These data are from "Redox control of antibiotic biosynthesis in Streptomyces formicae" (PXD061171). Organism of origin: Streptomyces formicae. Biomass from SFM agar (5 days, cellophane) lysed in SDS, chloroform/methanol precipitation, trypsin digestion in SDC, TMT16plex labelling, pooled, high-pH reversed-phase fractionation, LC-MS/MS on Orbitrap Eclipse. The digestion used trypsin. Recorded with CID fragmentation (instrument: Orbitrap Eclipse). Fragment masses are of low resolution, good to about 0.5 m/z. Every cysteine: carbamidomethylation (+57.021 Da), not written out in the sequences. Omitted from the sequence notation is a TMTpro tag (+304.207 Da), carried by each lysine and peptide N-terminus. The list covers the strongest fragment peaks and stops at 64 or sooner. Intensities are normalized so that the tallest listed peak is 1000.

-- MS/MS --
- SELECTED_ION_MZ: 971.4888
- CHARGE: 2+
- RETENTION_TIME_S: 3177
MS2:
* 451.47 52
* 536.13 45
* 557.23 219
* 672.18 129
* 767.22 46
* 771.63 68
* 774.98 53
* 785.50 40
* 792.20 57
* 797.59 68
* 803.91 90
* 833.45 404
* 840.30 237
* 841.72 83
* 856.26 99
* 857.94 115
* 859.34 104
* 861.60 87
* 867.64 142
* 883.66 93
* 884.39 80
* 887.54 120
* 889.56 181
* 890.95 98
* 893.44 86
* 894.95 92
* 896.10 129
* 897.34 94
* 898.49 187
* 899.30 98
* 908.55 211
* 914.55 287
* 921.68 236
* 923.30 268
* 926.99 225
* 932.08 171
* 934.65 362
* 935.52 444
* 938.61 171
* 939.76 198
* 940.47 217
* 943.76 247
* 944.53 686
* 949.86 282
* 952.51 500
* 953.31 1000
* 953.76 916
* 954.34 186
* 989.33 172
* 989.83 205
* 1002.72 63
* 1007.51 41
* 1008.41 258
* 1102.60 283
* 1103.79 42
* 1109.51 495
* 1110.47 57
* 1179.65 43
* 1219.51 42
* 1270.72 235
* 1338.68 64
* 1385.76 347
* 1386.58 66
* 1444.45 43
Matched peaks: y6 557.23; y7 672.18; b5 833.45; y9 840.30; y10-18 893.44; b6 934.65; y11 1008.41; b8 1102.60; b8 isotope 1103.79; y12 1109.51; y12 isotope 1110.47; b10 1270.72; b11 1385.76; b11 isotope 1386.58
Proposed peptide: AQETVTPAPADPPDTAG [0.90]
Precursor mass error: -1.1 ppm
Explained intensity: 26%
Cleavages seen: 5 of 16
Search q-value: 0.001
Source protein: Membrane protein (KY5_0842c, A0A291Q280)
Residues: 773-789
Protein's organism: Streptomyces formicae
Order not shown by the fragments: A1-V5, P7-A8, P9-A10, P12-G17